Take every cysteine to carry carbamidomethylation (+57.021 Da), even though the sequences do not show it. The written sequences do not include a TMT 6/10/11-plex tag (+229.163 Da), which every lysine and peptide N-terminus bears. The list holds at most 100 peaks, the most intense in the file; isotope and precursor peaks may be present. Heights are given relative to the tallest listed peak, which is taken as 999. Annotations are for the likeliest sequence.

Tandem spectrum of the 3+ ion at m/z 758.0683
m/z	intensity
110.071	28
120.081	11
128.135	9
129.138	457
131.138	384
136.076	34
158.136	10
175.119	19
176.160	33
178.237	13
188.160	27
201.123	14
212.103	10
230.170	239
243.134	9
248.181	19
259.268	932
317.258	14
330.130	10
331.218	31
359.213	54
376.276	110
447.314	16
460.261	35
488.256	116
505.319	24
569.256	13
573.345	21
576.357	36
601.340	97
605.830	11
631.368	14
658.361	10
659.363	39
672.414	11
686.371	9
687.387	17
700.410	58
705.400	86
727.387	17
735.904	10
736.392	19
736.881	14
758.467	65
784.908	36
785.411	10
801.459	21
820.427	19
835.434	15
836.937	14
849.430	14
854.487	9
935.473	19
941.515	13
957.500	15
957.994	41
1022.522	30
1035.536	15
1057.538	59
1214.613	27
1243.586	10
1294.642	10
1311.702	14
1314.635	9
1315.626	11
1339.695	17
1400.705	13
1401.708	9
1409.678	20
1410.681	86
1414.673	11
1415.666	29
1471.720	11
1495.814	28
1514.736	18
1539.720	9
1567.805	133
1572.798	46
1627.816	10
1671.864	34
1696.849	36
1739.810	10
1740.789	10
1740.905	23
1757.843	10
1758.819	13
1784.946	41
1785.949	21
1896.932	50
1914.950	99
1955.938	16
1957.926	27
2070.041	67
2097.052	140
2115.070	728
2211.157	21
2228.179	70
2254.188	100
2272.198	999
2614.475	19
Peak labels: none made
Plausible peptides: none found
Measured neutral mass: 2271.183 Da

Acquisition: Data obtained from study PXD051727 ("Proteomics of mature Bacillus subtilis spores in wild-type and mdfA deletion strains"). Taxonomy: Bacillus subtilis PY79. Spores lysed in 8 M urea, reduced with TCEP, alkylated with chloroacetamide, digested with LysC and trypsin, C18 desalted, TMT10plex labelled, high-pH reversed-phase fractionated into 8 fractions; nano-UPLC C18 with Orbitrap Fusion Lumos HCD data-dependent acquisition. Sample conditions: strain: PY79; material: mature spores; extract: high pH reversed-phase peptide fraction; fraction: 2. Digest: trypsin.